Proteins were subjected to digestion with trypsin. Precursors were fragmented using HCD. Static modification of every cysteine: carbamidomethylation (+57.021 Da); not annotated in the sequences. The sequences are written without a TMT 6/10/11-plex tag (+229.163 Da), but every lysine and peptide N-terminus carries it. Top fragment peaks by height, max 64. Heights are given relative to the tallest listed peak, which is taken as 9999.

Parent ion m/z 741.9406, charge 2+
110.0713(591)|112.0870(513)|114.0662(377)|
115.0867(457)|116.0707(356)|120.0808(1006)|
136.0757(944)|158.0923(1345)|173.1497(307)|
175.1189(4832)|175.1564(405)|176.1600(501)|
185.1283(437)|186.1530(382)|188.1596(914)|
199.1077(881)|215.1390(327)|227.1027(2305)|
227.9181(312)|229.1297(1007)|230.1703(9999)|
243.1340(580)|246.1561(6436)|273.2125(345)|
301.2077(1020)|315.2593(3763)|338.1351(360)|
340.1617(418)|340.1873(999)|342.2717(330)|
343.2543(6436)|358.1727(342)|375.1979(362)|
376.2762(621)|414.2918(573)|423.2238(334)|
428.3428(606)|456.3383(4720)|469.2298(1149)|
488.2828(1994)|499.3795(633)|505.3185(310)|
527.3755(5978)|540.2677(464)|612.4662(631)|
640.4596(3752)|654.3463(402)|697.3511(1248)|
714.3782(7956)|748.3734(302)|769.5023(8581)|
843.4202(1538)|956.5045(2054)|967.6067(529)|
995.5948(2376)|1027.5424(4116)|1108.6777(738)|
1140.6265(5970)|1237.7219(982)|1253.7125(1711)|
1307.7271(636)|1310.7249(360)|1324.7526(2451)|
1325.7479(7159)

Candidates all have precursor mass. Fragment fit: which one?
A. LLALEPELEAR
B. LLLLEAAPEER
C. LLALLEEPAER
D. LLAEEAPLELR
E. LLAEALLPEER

A

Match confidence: 99%
Peak assignments: 112.0870: Imm-R-NH3; 158.0923: y1-NH3; 175.1189: y1; 185.1283: int LA; 199.1077: int EP-CO; 215.1390: int LE-CO; 227.1027: int EP; 229.1297: y2-NH3; 230.1703: tag ion; 243.1340: int LE; 246.1561: y2; 315.2593: a1; 340.1873: int LEP; 343.2543: b1; 358.1727: y3-NH3; 375.1979: y3; 428.3428: a2; 456.3383: b2; 469.2298: int LEPE; 488.2828: y4; 499.3795: a3; 527.3755: b3; 540.2677: int PELEA; 612.4662: a4; 640.4596: b4; 697.3511: y6-NH3; 714.3782: y6; 769.5023: b5; 843.4202: y7; 956.5045: y8; 967.6067: a7; 995.5948: b7; 1027.5424: y9; 1108.6777: b8; 1140.6265: y10; 1237.7219: b9